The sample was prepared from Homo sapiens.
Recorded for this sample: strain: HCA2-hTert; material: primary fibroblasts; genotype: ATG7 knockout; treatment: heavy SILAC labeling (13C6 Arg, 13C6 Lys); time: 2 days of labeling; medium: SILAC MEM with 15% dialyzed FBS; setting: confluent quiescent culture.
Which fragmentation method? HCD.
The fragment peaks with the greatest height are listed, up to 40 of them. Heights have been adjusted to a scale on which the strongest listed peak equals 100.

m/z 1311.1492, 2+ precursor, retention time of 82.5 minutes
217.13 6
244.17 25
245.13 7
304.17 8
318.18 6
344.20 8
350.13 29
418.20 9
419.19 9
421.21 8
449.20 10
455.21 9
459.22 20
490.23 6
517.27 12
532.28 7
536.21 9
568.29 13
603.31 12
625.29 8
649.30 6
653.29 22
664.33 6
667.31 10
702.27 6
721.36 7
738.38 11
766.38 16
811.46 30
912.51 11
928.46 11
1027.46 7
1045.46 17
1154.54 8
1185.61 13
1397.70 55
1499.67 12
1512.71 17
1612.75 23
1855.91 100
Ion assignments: 244.17 -> y2+; 811.46 -> y7+; 1185.61 -> y10+; 1397.70 -> y12+; 1512.71 -> y13+; 1855.91 -> y16+; 928.46 -> y16++; 350.13 -> b3+; 449.20 -> b4+; 653.29 -> b6+; 766.38 -> b7+; 421.21 -> a4+; 625.29 -> a6+; 738.38 -> a7+; 217.13 -> internal-PF-CO; 245.13 -> internal-PF; 304.17 -> internal-VFG; 318.18 -> internal-FGI; 344.20 -> internal-PFV; 419.19 -> internal-DVFG; 455.21 -> internal-PEEV; 459.22 -> internal-PFVD; 568.29 -> internal-PEEVI
Rank 1: AYDVFGIPFVDPDSWTPEEVIPK
Certainty: 0.90
Mods: none
Theoretical neutral mass: 2620.2737 Da
Explained intensity: 72%
Taxon: Homo sapiens
Stretches of unproven order: A1-D3, F5-G6, P8-V10, P12-D13, S14-T16, P17-I21, P22-K23